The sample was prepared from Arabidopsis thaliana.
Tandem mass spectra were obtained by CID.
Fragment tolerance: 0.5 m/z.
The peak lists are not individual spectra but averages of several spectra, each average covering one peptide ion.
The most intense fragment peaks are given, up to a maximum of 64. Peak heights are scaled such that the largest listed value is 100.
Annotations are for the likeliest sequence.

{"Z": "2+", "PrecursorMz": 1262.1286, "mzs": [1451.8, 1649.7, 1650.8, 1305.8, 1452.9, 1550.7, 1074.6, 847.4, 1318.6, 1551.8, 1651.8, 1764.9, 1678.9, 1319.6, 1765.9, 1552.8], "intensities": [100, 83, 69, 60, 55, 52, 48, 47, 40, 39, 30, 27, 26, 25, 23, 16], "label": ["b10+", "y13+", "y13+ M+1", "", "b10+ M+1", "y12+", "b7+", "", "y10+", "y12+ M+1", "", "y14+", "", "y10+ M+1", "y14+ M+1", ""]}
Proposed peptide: [iTRAQ8plex]-INNLDVTMVFPEPWC[Carbamidomethyl]MPR [fairly high]
Modified residues: an iTRAQ 8-plex tag on the N-terminus and carbamidomethylation on C15
Calculated monoisotopic mass: 2522.2427 Da
Explained intensity: 76%
Source protein: Monodehydroascorbate reductase 1, peroxisomal (MDAR1, Q9LFA3)
Position in protein: 184-201
Species: Arabidopsis thaliana
Order not fixed by the main ion series: I1-L4, V9-F10, P11-R18